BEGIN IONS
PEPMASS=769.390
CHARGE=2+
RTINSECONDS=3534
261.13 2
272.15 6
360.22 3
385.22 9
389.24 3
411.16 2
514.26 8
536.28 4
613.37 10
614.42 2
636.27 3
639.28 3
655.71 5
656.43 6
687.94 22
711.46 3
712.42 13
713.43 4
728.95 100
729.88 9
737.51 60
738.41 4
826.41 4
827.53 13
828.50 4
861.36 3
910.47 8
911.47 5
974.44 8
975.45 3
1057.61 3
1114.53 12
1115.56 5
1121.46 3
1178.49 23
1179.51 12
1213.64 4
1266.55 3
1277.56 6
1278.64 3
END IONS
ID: YPVGFM[+15.9949]DVVEIPR
Certainty: 0.99
PTMs: oxidation on M6; Chemical formula: C71H108N16O20S; Theoretical neutral mass: 1536.7647 Da; Share of listed intensity explained: 42%; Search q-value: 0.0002; From protein: 40S ribosomal protein S4 (rpS4-3, O62594); Species: Trypanosoma cruzi; Residues the ladder does not order: P12-R13
Peak annotations: 261.13 [b(2)] | 272.15 [y(2)] | 360.22 [b(3)] | 385.22 [y(3)] | 389.24 [a(4)] | 514.26 [y(4)] | 536.28 [a(5)] | 613.37 [y(5)] | 614.42 [y(5) M+1] | 639.28 [y(11)²⁺] | 687.94 [y(12)²⁺] | 712.42 [y(6)] | 713.43 [y(6) M+1] | 826.41 [b(7)] | 827.53 [y(7)] | 828.50 [y(7) M+1] | 974.44 [y(8)] | 975.45 [y(8) M+1] | 1121.46 [y(9)] | 1178.49 [y(10)] | 1179.51 [y(10) M+1] | 1266.55 [b(11)] | 1277.56 [y(11)] | 1278.64 [y(11) M+1]

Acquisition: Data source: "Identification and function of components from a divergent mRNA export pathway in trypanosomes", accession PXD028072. Sample: Trypanosoma cruzi Dm28c. Conditions of this sample: strain: Dm28c; genotype: wild type. Cleaved with trypsin. Source instrument: LTQ Orbitrap XL ETD. Fragment m/z values are accurate only to about 0.5.